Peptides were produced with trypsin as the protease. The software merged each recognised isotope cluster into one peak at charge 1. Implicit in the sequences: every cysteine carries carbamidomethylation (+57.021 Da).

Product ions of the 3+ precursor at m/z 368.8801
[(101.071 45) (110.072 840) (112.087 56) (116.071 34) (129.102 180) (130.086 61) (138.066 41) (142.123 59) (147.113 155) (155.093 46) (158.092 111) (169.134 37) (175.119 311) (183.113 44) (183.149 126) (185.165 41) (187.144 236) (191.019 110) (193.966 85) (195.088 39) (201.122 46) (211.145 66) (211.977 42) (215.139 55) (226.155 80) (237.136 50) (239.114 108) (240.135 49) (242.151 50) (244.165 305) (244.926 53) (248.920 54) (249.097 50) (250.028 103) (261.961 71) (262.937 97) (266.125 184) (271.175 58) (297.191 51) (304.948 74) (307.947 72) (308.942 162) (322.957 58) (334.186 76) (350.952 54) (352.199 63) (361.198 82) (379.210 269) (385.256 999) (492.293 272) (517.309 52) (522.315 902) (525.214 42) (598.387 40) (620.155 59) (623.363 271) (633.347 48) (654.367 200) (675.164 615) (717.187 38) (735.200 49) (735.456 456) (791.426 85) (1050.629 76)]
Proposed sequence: TLVHHLQTR
Confidence: good, 95%
Mods: none; Chemical formula: C48H81N17O13; Precursor error: -1.4 ppm; Share of listed intensity explained: 24%; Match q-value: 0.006; Observed mass: 1103.618 Da; Residues the ladder does not order: T1-L2, L6-T8
Marked peaks: 175.119 (y1), 517.309 (y4), 654.367 (y5), 791.426 (y6), 215.139 (b2), 158.092 (y1-NH3), 187.144 (a2), 379.210 (int. HLQ), 101.071 (imm Q), 110.072 (imm H), 112.087 (imm R-NH3)